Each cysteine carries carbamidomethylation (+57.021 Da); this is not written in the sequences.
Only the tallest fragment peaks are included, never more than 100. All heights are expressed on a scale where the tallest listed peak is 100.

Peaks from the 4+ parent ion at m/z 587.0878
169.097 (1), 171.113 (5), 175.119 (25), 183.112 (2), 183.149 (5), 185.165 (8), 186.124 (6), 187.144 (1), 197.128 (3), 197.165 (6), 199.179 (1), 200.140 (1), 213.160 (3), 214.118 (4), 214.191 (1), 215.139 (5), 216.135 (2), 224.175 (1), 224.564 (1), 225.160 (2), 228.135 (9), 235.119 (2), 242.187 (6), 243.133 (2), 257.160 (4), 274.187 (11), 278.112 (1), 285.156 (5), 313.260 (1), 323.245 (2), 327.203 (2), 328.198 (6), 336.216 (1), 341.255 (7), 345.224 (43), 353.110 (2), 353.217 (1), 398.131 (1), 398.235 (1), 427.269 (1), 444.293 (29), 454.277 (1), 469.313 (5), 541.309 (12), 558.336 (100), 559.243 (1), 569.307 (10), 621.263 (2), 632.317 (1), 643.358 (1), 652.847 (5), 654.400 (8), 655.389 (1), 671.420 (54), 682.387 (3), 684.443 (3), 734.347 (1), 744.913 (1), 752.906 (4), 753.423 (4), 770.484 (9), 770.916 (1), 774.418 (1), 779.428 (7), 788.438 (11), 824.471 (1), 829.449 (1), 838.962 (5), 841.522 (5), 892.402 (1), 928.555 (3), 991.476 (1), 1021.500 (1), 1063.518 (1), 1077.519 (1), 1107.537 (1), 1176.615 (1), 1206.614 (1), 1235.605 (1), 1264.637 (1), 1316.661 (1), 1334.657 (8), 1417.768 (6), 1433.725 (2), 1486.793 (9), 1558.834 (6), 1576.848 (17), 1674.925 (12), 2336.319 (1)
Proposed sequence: KIVGASKPHEQELSAVINVAVR
Probability correct: 0.99
Alternative assignments: none close
Modified residues: none | Molecular formula: C103H177N31O31 | Monoisotopic mass: 2344.3227 Da | Bond coverage: 14 of 21 | Measured neutral mass: 2344.322 Da
Matched peaks:
171.113  internal AV
175.119  y1
185.165  internal IV-CO
186.124  internal NV-CO
200.140  internal IN-CO
213.160  internal IV
214.118  internal NV
214.191  a2
215.139  internal EL-CO
216.135  internal SK
224.175  b2-H2O
225.160  b2-NH3
228.135  internal IN
235.119  internal PH
242.187  b2
243.133  internal EL
257.160  y2-NH3
274.187  y2
285.156  internal NVA
313.260  a3
323.245  b3-H2O
327.203  internal VIN
328.198  y3-NH3
336.216  y6(2+)
341.255  b3
345.224  y3
427.269  y4-NH3
444.293  y4
469.313  b5
541.309  y5-NH3
558.336  y5
621.263  internal PHEQE
652.847  b12(2+)
654.400  y6-NH3
671.420  y6
684.443  b7
734.347  internal PHEQEL
752.906  b14(2+)
770.484  y7
774.418  y14-NH3(2+)
779.428  b15-H2O(2+)
788.438  b15(2+)
829.449  b16-NH3(2+)
841.522  y8
928.555  y9
1417.768  b13
1486.793  b14-H2O
1558.834  b15-NH3
1674.925  b16

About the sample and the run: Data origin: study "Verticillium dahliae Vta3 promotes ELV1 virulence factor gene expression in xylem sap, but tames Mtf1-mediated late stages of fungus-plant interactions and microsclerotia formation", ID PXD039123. Origin (species): Verticillium dahliae JR2. Enzymatic digestion was performed using trypsin. Spectra from Q Exactive HF. Processing: isotope clusters collapsed and converted to charge 1; other peaks left as measured.